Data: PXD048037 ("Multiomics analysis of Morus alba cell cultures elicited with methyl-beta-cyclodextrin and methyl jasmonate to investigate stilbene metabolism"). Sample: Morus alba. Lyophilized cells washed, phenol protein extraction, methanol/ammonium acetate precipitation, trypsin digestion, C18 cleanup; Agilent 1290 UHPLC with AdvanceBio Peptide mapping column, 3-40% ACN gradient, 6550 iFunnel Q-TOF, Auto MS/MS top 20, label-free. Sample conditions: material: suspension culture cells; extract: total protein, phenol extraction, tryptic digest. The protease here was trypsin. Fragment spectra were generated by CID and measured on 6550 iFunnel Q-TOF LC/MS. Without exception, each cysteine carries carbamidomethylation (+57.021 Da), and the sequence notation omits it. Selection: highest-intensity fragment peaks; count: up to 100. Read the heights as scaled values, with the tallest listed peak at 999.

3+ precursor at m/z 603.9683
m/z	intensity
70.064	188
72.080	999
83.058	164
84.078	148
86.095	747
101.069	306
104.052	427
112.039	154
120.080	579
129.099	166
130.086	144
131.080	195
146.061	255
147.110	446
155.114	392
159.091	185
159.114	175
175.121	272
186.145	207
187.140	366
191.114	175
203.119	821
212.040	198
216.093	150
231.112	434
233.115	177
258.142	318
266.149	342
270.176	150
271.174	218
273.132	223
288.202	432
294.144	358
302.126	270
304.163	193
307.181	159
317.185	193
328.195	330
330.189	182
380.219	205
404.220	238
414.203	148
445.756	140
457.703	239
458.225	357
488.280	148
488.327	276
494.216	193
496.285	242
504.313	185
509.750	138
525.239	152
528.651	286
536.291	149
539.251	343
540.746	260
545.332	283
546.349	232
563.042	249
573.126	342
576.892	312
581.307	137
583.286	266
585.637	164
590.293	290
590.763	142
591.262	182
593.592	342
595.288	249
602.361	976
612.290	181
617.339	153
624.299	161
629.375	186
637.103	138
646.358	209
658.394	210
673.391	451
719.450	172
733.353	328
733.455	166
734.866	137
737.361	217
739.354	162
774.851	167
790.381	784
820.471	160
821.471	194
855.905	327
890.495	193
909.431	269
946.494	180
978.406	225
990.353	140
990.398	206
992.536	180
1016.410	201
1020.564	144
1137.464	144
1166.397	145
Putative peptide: VMLYHQ[Deamidated]GCFAGGTVLR [moderate] or VMLYHQGCFAGGTVLR selected as M+1 [very weak]
Assigned peaks (top candidate): 175.121 is y1 +R, 288.202 is y2 +L, 488.327 is y4 +TV, 545.332 is y5 +G, 602.361 is y6 +G, 673.391 is y7 +A, 820.471 is y8 +F, 790.381 is y14²⁺, 855.905 is y15²⁺ +M, 231.112 is b2 +VM, 990.398 is b8, 1137.464 is b9 +F, 271.174 is y2-NH3, 328.195 is y7-H2O²⁺, 203.119 is a2, 258.142 is int GTV, 72.080 is immonium V, 86.095 is immonium L/I, 104.052 is immonium M, 120.080 is immonium F